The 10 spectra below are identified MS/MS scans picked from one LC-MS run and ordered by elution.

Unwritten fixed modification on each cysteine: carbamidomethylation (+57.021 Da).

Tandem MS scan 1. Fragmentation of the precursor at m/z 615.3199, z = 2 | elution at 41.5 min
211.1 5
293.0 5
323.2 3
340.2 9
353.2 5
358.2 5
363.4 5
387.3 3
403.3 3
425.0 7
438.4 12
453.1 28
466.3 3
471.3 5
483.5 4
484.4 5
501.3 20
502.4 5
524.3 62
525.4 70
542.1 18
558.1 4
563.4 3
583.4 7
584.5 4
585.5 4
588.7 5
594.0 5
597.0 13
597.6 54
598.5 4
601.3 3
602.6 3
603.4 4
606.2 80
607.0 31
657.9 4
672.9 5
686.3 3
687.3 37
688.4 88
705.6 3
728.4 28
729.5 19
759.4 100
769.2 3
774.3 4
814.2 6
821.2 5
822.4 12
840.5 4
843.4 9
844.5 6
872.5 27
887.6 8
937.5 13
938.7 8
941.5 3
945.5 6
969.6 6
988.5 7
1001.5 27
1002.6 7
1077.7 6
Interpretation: EVEIAYSDVAK[+6.0201]
Certainty: 99%
Peak labels:
211.1 5 b2-H2O
293.0 5 n/a
323.2 3 y3
340.2 9 b3-H2O
353.2 5 n/a
358.2 5 b3
363.4 5 n/a
387.3 3 n/a
403.3 3 n/a
425.0 7 n/a
438.4 12 y4
453.1 28 n/a
466.3 3 n/a
471.3 5 b4
483.5 4 n/a
484.4 5 n/a
501.3 20 y9^2+
502.4 5 n/a
524.3 62 b5-H2O
525.4 70 y5
542.1 18 y10-H2O^2+ or b5
558.1 4 n/a
563.4 3 n/a
583.4 7 n/a
584.5 4 n/a
585.5 4 n/a
588.7 5 n/a
594.0 5 n/a
597.0 13 n/a
597.6 54 n/a
598.5 4 n/a
601.3 3 n/a
602.6 3 n/a
603.4 4 n/a
606.2 80 precursor-H2O^2+
607.0 31 n/a
657.9 4 n/a
672.9 5 n/a
686.3 3 n/a
687.3 37 n/a
688.4 88 y6
705.6 3 n/a
728.4 28 n/a
729.5 19 n/a
759.4 100 y7
769.2 3 n/a
774.3 4 b7-H2O
814.2 6 n/a
821.2 5 n/a
822.4 12 n/a
840.5 4 n/a
843.4 9 n/a
844.5 6 n/a
872.5 27 y8
887.6 8 n/a
937.5 13 n/a
938.7 8 n/a
941.5 3 n/a
945.5 6 n/a
969.6 6 n/a
988.5 7 b9-H2O
1001.5 27 y9
1002.6 7 y9 isotope
1077.7 6 b10

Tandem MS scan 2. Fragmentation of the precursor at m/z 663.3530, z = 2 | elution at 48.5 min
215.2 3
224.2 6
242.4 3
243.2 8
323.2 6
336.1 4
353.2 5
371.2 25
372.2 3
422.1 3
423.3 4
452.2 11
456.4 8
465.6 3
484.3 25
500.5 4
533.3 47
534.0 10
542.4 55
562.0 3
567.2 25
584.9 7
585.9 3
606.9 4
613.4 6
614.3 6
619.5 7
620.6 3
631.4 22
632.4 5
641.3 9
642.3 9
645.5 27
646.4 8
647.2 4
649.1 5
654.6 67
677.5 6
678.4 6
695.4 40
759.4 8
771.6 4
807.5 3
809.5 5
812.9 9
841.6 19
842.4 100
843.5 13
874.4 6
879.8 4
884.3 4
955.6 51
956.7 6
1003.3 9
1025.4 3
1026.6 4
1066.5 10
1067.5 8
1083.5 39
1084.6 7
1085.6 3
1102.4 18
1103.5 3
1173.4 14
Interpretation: LEQLFQDEVAK[+6.0201]
Certainty: 99%
Peak labels:
215.2 3 a2
224.2 6 y2
242.4 3 n/a
243.2 8 b2
323.2 6 y3
336.1 4 n/a
353.2 5 b3-H2O
371.2 25 b3
372.2 3 b3 isotope
422.1 3 n/a
423.3 4 n/a
452.2 11 y4
456.4 8 a4
465.6 3 n/a
484.3 25 b4
500.5 4 n/a
533.3 47 y9-H2O^2+
534.0 10 n/a
542.4 55 y9^2+
562.0 3 n/a
567.2 25 y5
584.9 7 n/a
585.9 3 n/a
606.9 4 y10^2+
613.4 6 b5-H2O
614.3 6 b5-NH3
619.5 7 n/a
620.6 3 n/a
631.4 22 b5
632.4 5 b5 isotope
641.3 9 n/a
642.3 9 n/a
645.5 27 n/a
646.4 8 n/a
647.2 4 n/a
649.1 5 n/a
654.6 67 precursor-H2O^2+
677.5 6 y6-H2O
678.4 6 n/a
695.4 40 y6
759.4 8 b6
771.6 4 n/a
807.5 3 n/a
809.5 5 n/a
812.9 9 n/a
841.6 19 n/a
842.4 100 y7
843.5 13 y7 isotope
874.4 6 b7
879.8 4 n/a
884.3 4 n/a
955.6 51 y8
956.7 6 y8 isotope
1003.3 9 b8
1025.4 3 n/a
1026.6 4 n/a
1066.5 10 y9-NH3
1067.5 8 n/a
1083.5 39 y9
1084.6 7 n/a
1085.6 3 n/a
1102.4 18 b9
1103.5 3 b9 isotope
1173.4 14 b10

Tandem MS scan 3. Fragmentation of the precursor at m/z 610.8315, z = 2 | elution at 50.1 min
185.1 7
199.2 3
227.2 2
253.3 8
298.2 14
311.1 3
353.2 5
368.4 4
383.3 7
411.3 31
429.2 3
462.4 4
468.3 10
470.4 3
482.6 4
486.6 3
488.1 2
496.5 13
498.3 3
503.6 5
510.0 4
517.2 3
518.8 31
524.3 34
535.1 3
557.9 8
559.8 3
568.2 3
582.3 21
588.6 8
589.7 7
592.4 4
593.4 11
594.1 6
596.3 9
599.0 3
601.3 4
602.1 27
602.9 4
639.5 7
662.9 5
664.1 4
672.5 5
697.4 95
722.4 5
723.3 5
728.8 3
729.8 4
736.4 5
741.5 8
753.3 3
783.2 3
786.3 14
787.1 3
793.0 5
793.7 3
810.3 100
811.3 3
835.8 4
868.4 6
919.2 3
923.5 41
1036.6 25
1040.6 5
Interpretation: AILILDNDGDR[+6.0201]
Certainty: 99%
Peak labels:
185.1 7 b2
199.2 3 n/a
227.2 2 n/a
253.3 8 n/a
298.2 14 b3
311.1 3 n/a
353.2 5 y3
368.4 4 n/a
383.3 7 a4
411.3 31 b4
429.2 3 n/a
462.4 4 n/a
468.3 10 y4
470.4 3 n/a
482.6 4 n/a
486.6 3 n/a
488.1 2 n/a
496.5 13 a5
498.3 3 n/a
503.6 5 n/a
510.0 4 n/a
517.2 3 n/a
518.8 31 y9^2+
524.3 34 b5
535.1 3 n/a
557.9 8 n/a
559.8 3 n/a
568.2 3 n/a
582.3 21 y5
588.6 8 n/a
589.7 7 n/a
592.4 4 n/a
593.4 11 n/a
594.1 6 n/a
596.3 9 n/a
599.0 3 n/a
601.3 4 n/a
602.1 27 precursor-H2O^2+
602.9 4 n/a
639.5 7 b6
662.9 5 n/a
664.1 4 n/a
672.5 5 n/a
697.4 95 y6
722.4 5 n/a
723.3 5 n/a
728.8 3 n/a
729.8 4 n/a
736.4 5 b7-NH3
741.5 8 n/a
753.3 3 n/a
783.2 3 n/a
786.3 14 n/a
787.1 3 n/a
793.0 5 n/a
793.7 3 n/a
810.3 100 y7
811.3 3 y7 isotope
835.8 4 n/a
868.4 6 b8
919.2 3 n/a
923.5 41 y8
1036.6 25 y9
1040.6 5 b10

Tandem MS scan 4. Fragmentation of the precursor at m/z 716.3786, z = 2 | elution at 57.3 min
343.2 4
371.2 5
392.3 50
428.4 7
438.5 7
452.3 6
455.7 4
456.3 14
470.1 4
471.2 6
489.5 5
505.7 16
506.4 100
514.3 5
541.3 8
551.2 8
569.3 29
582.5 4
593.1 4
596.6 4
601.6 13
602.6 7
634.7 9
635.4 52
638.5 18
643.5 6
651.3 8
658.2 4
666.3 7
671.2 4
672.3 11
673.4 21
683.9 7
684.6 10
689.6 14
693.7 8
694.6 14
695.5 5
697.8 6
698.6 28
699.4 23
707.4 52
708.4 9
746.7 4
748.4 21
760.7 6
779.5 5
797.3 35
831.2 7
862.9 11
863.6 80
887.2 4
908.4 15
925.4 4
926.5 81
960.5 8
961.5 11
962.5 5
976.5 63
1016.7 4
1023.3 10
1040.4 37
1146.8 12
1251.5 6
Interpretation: GVEGLIDIENPNR[+6.0201]
Certainty: 99%
Peak labels:
343.2 4 b4
371.2 5 n/a
392.3 50 y3
428.4 7 a5
438.5 7 b5-H2O
452.3 6 n/a
455.7 4 n/a
456.3 14 b5
470.1 4 n/a
471.2 6 n/a
489.5 5 n/a
505.7 16 n/a
506.4 100 y4
514.3 5 n/a
541.3 8 a6
551.2 8 b6-H2O
569.3 29 b6
582.5 4 n/a
593.1 4 n/a
596.6 4 n/a
601.6 13 n/a
602.6 7 n/a
634.7 9 n/a
635.4 52 y5
638.5 18 y11^2+
643.5 6 n/a
651.3 8 n/a
658.2 4 n/a
666.3 7 b7-H2O
671.2 4 n/a
672.3 11 n/a
673.4 21 n/a
683.9 7 n/a
684.6 10 b7
689.6 14 n/a
693.7 8 n/a
694.6 14 n/a
695.5 5 n/a
697.8 6 n/a
698.6 28 n/a
699.4 23 n/a
707.4 52 precursor-H2O^2+
708.4 9 n/a
746.7 4 n/a
748.4 21 y6
760.7 6 n/a
779.5 5 b8-H2O
797.3 35 b8
831.2 7 n/a
862.9 11 n/a
863.6 80 y7
887.2 4 n/a
908.4 15 b9-H2O
925.4 4 n/a
926.5 81 b9
960.5 8 n/a
961.5 11 n/a
962.5 5 n/a
976.5 63 y8
1016.7 4 n/a
1023.3 10 n/a
1040.4 37 b10
1146.8 12 y10
1251.5 6 b12

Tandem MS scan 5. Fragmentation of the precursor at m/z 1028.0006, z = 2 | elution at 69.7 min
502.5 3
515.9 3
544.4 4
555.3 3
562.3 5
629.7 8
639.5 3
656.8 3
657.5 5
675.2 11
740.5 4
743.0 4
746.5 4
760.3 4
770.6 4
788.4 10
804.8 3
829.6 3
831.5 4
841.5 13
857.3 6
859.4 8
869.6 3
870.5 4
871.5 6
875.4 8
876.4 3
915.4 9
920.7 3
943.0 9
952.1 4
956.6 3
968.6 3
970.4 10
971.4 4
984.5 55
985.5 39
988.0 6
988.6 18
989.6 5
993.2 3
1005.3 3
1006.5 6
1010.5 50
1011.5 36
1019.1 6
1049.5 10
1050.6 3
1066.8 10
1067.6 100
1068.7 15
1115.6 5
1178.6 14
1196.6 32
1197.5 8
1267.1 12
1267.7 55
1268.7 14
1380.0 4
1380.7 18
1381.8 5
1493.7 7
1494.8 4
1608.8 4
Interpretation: LGFEDLIAEPETTHSFDK[+6.0201]
Certainty: 99%
Peak labels:
502.5 3 n/a
515.9 3 n/a
544.4 4 b5-H2O
555.3 3 n/a
562.3 5 b5
629.7 8 n/a
639.5 3 y5
656.8 3 n/a
657.5 5 b6-H2O
675.2 11 b6
740.5 4 y6
743.0 4 n/a
746.5 4 n/a
760.3 4 a7
770.6 4 b7-H2O
788.4 10 b7
804.8 3 n/a
829.6 3 n/a
831.5 4 a8
841.5 13 y7 or b8-H2O
857.3 6 n/a
859.4 8 b8
869.6 3 y15^2+
870.5 4 n/a
871.5 6 n/a
875.4 8 n/a
876.4 3 n/a
915.4 9 n/a
920.7 3 n/a
943.0 9 y16^2+ or b17-H2O^2+
952.1 4 n/a
956.6 3 n/a
968.6 3 n/a
970.4 10 y8
971.4 4 y8 isotope
984.5 55 n/a
985.5 39 n/a
988.0 6 n/a
988.6 18 b9
989.6 5 b9 isotope
993.2 3 n/a
1005.3 3 n/a
1006.5 6 n/a
1010.5 50 n/a
1011.5 36 n/a
1019.1 6 precursor-H2O^2+
1049.5 10 y9-H2O
1050.6 3 n/a
1066.8 10 n/a
1067.6 100 y9
1068.7 15 y9 isotope
1115.6 5 n/a
1178.6 14 y10-H2O
1196.6 32 y10
1197.5 8 y10 isotope
1267.1 12 n/a
1267.7 55 y11
1268.7 14 y11 isotope
1380.0 4 n/a
1380.7 18 y12
1381.8 5 y12 isotope
1493.7 7 y13
1494.8 4 y13 isotope
1608.8 4 y14

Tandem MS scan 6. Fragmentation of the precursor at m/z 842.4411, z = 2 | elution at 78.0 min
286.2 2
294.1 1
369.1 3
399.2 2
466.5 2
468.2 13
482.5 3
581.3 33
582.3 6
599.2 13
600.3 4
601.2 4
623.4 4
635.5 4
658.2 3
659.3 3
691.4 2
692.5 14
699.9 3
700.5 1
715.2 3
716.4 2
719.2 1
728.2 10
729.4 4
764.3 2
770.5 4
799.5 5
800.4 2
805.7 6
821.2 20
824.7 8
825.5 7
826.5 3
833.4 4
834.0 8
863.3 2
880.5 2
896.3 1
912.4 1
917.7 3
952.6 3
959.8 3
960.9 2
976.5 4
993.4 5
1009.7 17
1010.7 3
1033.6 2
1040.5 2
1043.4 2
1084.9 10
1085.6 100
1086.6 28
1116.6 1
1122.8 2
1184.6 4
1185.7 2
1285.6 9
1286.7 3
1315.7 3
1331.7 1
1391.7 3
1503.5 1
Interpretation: DAVITVPAFFNQAER[+6.0201]
Certainty: 99%
Peak labels:
286.2 2 b3
294.1 1 n/a
369.1 3 n/a
399.2 2 b4
466.5 2 n/a
468.2 13 n/a
482.5 3 b5-H2O
581.3 33 b6-H2O
582.3 6 b6-H2O isotope
599.2 13 b6
600.3 4 b6 isotope
601.2 4 n/a
623.4 4 y5
635.5 4 n/a
658.2 3 n/a
659.3 3 n/a
691.4 2 n/a
692.5 14 n/a
699.9 3 y12^2+
700.5 1 n/a
715.2 3 n/a
716.4 2 n/a
719.2 1 n/a
728.2 10 n/a
729.4 4 n/a
764.3 2 n/a
770.5 4 y6
799.5 5 n/a
800.4 2 n/a
805.7 6 n/a
821.2 20 n/a
824.7 8 n/a
825.5 7 n/a
826.5 3 n/a
833.4 4 precursor-H2O^2+
834.0 8 n/a
863.3 2 n/a
880.5 2 n/a
896.3 1 n/a
912.4 1 n/a
917.7 3 n/a
952.6 3 n/a
959.8 3 n/a
960.9 2 n/a
976.5 4 n/a
993.4 5 n/a
1009.7 17 n/a
1010.7 3 n/a
1033.6 2 n/a
1040.5 2 n/a
1043.4 2 b10-H2O
1084.9 10 n/a
1085.6 100 y9
1086.6 28 y9 isotope
1116.6 1 n/a
1122.8 2 n/a
1184.6 4 y10
1185.7 2 y10 isotope
1285.6 9 y11
1286.7 3 n/a
1315.7 3 n/a
1331.7 1 n/a
1391.7 3 n/a
1503.5 1 n/a

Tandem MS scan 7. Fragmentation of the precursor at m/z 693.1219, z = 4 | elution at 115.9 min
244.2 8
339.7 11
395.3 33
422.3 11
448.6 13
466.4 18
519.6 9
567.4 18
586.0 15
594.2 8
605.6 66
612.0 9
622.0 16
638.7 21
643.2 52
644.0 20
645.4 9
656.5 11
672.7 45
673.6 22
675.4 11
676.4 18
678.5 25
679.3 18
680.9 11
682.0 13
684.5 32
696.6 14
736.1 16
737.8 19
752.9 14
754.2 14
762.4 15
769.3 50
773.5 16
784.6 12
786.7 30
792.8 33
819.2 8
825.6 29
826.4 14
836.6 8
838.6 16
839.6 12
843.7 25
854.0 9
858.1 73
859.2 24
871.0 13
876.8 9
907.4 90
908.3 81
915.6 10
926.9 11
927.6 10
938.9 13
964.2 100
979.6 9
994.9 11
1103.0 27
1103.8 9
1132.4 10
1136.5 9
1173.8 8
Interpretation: IK[+6.0201]EDEDDK[+6.0201]TVMDLAVVLFETATLR[+6.0201]
Certainty: 90%
Peak labels:
244.2 8 n/a
339.7 11 n/a
395.3 33 y3
422.3 11 n/a
448.6 13 n/a
466.4 18 y4
519.6 9 n/a
567.4 18 y5
586.0 15 n/a
594.2 8 n/a
605.6 66 b16^3+
612.0 9 n/a
622.0 16 n/a
638.7 21 n/a
643.2 52 b17^3+
644.0 20 n/a
645.4 9 n/a
656.5 11 n/a
672.7 45 n/a
673.6 22 n/a
675.4 11 n/a
676.4 18 n/a
678.5 25 y6-H2O
679.3 18 n/a
680.9 11 n/a
682.0 13 n/a
684.5 32 n/a
696.6 14 y6
736.1 16 n/a
737.8 19 n/a
752.9 14 n/a
754.2 14 n/a
762.4 15 n/a
769.3 50 n/a
773.5 16 n/a
784.6 12 n/a
786.7 30 n/a
792.8 33 y14^2+ or b21^3+
819.2 8 n/a
825.6 29 n/a
826.4 14 n/a
836.6 8 n/a
838.6 16 n/a
839.6 12 n/a
843.7 25 y7
854.0 9 n/a
858.1 73 b15^2+
859.2 24 n/a
871.0 13 n/a
876.8 9 n/a
907.4 90 b16^2+
908.3 81 n/a
915.6 10 n/a
926.9 11 n/a
927.6 10 n/a
938.9 13 n/a
964.2 100 b17^2+
979.6 9 n/a
994.9 11 n/a
1103.0 27 n/a
1103.8 9 n/a
1132.4 10 n/a
1136.5 9 n/a
1173.8 8 n/a

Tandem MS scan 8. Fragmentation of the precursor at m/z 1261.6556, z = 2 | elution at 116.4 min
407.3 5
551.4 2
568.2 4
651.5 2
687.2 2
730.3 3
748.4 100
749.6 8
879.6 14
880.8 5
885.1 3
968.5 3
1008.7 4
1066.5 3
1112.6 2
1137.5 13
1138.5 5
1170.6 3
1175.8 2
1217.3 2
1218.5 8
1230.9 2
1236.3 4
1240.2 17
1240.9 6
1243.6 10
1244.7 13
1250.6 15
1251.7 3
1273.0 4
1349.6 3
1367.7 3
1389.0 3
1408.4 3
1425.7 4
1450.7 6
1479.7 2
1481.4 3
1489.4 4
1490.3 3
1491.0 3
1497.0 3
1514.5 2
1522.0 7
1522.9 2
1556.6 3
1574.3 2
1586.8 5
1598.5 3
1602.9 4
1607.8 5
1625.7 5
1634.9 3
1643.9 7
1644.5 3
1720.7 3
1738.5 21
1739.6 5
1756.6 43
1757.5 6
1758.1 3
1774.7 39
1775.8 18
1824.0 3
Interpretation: LSTVASTDILATVLEEMPPFPER[+6.0201]
Certainty: 99%
Peak labels:
407.3 5 y3
551.4 2 n/a
568.2 4 n/a
651.5 2 y5
687.2 2 n/a
730.3 3 n/a
748.4 100 y6
749.6 8 n/a
879.6 14 y7
880.8 5 n/a
885.1 3 n/a
968.5 3 n/a
1008.7 4 n/a
1066.5 3 n/a
1112.6 2 n/a
1137.5 13 y9
1138.5 5 y9 isotope
1170.6 3 n/a
1175.8 2 n/a
1217.3 2 n/a
1218.5 8 n/a
1230.9 2 n/a
1236.3 4 n/a
1240.2 17 n/a
1240.9 6 n/a
1243.6 10 n/a
1244.7 13 a13
1250.6 15 y10
1251.7 3 y10 isotope
1273.0 4 n/a
1349.6 3 y11
1367.7 3 b14-H2O
1389.0 3 n/a
1408.4 3 n/a
1425.7 4 n/a
1450.7 6 y12
1479.7 2 n/a
1481.4 3 n/a
1489.4 4 n/a
1490.3 3 n/a
1491.0 3 n/a
1497.0 3 b15-H2O
1514.5 2 n/a
1522.0 7 n/a
1522.9 2 n/a
1556.6 3 n/a
1574.3 2 n/a
1586.8 5 n/a
1598.5 3 n/a
1602.9 4 n/a
1607.8 5 n/a
1625.7 5 n/a
1634.9 3 y14
1643.9 7 b16
1644.5 3 n/a
1720.7 3 n/a
1738.5 21 n/a
1739.6 5 n/a
1756.6 43 n/a
1757.5 6 n/a
1758.1 3 n/a
1774.7 39 b17
1775.8 18 b17 isotope
1824.0 3 n/a

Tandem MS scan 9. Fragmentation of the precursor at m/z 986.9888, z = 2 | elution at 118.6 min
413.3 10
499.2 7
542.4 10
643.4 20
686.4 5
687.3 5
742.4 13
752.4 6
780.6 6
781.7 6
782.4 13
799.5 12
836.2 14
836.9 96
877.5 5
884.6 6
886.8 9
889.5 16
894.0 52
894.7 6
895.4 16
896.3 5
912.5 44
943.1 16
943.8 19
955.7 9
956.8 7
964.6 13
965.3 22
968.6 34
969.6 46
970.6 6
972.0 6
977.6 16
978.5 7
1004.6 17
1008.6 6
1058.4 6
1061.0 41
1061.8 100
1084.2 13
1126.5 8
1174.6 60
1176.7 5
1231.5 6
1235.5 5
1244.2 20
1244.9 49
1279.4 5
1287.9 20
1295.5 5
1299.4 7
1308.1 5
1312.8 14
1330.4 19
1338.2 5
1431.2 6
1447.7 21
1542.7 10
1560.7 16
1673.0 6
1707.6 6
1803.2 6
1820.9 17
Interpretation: ADNPQCLLGDFVTEFLK[+6.0201]
Certainty: 99%
Peak labels:
413.3 10 y3
499.2 7 n/a
542.4 10 y4
643.4 20 y5
686.4 5 b6
687.3 5 n/a
742.4 13 y6
752.4 6 n/a
780.6 6 n/a
781.7 6 n/a
782.4 13 b7-NH3
799.5 12 b7
836.2 14 n/a
836.9 96 y14^2+
877.5 5 n/a
884.6 6 a8
886.8 9 n/a
889.5 16 y7
894.0 52 y15^2+
894.7 6 n/a
895.4 16 b8-NH3
896.3 5 b8-NH3 isotope
912.5 44 b8
943.1 16 n/a
943.8 19 n/a
955.7 9 n/a
956.8 7 n/a
964.6 13 n/a
965.3 22 n/a
968.6 34 n/a
969.6 46 b9
970.6 6 b9 isotope
972.0 6 n/a
977.6 16 n/a
978.5 7 n/a
1004.6 17 y8
1008.6 6 n/a
1058.4 6 n/a
1061.0 41 n/a
1061.8 100 y9
1084.2 13 n/a
1126.5 8 n/a
1174.6 60 y10
1176.7 5 n/a
1231.5 6 b11
1235.5 5 n/a
1244.2 20 n/a
1244.9 49 n/a
1279.4 5 n/a
1287.9 20 y11
1295.5 5 n/a
1299.4 7 n/a
1308.1 5 n/a
1312.8 14 b12-H2O
1330.4 19 b12
1338.2 5 n/a
1431.2 6 n/a
1447.7 21 y12
1542.7 10 b14-H2O
1560.7 16 b14
1673.0 6 y14
1707.6 6 b15
1803.2 6 n/a
1820.9 17 b16

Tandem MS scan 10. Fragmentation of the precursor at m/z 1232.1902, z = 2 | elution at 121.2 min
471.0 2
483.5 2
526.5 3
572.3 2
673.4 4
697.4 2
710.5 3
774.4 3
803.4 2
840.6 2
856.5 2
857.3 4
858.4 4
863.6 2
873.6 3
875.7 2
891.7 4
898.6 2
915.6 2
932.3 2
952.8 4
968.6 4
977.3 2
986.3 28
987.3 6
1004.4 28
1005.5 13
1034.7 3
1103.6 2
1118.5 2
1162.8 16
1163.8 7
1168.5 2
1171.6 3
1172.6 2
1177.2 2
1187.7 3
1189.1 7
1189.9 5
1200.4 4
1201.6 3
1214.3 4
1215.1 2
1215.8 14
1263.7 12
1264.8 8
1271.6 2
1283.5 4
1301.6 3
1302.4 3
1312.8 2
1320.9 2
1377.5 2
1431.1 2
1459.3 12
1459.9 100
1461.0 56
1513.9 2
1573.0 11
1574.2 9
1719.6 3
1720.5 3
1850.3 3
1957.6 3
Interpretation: AELATEEFLPVTPILEGFVILR[+6.0201]
Certainty: 90%
Peak labels:
471.0 2 n/a
483.5 2 n/a
526.5 3 n/a
572.3 2 n/a
673.4 4 n/a
697.4 2 n/a
710.5 3 y6
774.4 3 n/a
803.4 2 n/a
840.6 2 n/a
856.5 2 n/a
857.3 4 n/a
858.4 4 n/a
863.6 2 n/a
873.6 3 b8-H2O
875.7 2 n/a
891.7 4 n/a
898.6 2 n/a
915.6 2 n/a
932.3 2 n/a
952.8 4 y8
968.6 4 n/a
977.3 2 n/a
986.3 28 b9-H2O
987.3 6 b9-H2O isotope
1004.4 28 b9
1005.5 13 b9 isotope
1034.7 3 n/a
1103.6 2 n/a
1118.5 2 n/a
1162.8 16 y10
1163.8 7 y10 isotope
1168.5 2 n/a
1171.6 3 n/a
1172.6 2 n/a
1177.2 2 n/a
1187.7 3 n/a
1189.1 7 n/a
1189.9 5 n/a
1200.4 4 n/a
1201.6 3 n/a
1214.3 4 n/a
1215.1 2 n/a
1215.8 14 n/a
1263.7 12 y11
1264.8 8 y11 isotope
1271.6 2 n/a
1283.5 4 b12-H2O
1301.6 3 b12
1302.4 3 n/a
1312.8 2 n/a
1320.9 2 n/a
1377.5 2 n/a
1431.1 2 n/a
1459.3 12 n/a
1459.9 100 y13
1461.0 56 y13 isotope
1513.9 2 n/a
1573.0 11 y14
1574.2 9 y14 isotope
1719.6 3 n/a
1720.5 3 n/a
1850.3 3 n/a
1957.6 3 n/a

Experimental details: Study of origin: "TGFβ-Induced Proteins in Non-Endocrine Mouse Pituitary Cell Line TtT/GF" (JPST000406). The sample is from Mus musculus. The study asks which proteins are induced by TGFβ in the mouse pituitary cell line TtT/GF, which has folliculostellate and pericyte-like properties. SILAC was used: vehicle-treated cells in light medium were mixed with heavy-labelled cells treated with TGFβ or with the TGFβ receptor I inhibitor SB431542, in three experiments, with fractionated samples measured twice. Sample details: strain: TtT/GF; material: cultured cells; silac mix: vehicle (light) and TGFβ (heavy); fraction: fraction 2. Peptides were generated by digestion with trypsin. For these measurements the instrument was LTQ Orbitrap. Fragments were measured at unit resolution, so match them within 0.5 m/z.